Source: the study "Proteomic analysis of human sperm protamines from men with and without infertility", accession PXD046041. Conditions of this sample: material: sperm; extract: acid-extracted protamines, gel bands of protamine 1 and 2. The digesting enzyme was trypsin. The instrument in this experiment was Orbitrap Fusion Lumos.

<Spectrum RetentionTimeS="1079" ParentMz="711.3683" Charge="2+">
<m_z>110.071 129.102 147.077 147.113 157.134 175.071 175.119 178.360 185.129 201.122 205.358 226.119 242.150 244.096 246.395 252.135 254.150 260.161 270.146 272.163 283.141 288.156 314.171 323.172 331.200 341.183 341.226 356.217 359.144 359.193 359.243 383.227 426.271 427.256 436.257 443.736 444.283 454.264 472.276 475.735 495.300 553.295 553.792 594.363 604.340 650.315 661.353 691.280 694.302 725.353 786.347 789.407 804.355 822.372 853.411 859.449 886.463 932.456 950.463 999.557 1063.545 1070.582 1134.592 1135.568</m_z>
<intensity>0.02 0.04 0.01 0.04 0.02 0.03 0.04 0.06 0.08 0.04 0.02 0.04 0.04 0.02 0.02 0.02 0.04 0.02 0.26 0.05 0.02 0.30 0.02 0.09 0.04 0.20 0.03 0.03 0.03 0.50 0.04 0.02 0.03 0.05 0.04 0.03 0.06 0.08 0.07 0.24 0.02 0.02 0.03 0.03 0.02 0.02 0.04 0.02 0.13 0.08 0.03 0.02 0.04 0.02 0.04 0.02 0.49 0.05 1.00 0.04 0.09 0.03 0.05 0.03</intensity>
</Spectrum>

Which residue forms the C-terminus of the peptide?
The residue is lysine (K).

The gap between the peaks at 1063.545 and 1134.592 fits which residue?
Observed 71.047, residue mass 71.037, matched to alanine (A).

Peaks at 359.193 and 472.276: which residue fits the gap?
The separation is 113.083, consistent with leucine or isoleucine (L/I) at residue mass 113.084.

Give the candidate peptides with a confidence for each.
{"SSIALPQGSM[Oxidation]SSIK": "99%"}

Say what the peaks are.
147.113 y1, 725.353 y7, 853.411 y8, 950.463 y9, 475.735 y9++, 1063.545 y10, 1134.592 y11, 175.071 b2, 288.156 b3, 359.193 b4, 472.276 b5, 129.102 y1-H2O, 650.315 y6-H2O, 661.353 y7-CH4SO, 789.407 y8-CH4SO, 886.463 y9-CH4SO, 932.456 y9-H2O, 443.736 y9-CH4SO++, 1070.582 y11-CH4SO, 270.146 b3-H2O, 341.183 b4-H2O, 454.264 b5-H2O, 147.077 a2, 260.161 a3, 331.200 a4, 444.283 a5, 157.134 internal IA-CO, 185.129 internal IA, 201.122 internal SI, 226.119 internal PQ, 254.150 internal SIA-H2O, 272.163 internal SIA, 283.141 internal PQG

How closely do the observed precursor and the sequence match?
The deviation from the calculated m/z of 711.3689 is -0.8 ppm.

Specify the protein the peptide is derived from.
Isoform 2 of Testis-expressed basic protein 1 (TSBP1, Q5SRN2-2), residues 91 to 104 (shared; other genes: 1).

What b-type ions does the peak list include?
b2, b3, b4 and b5.

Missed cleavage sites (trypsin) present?
No missed cleavages.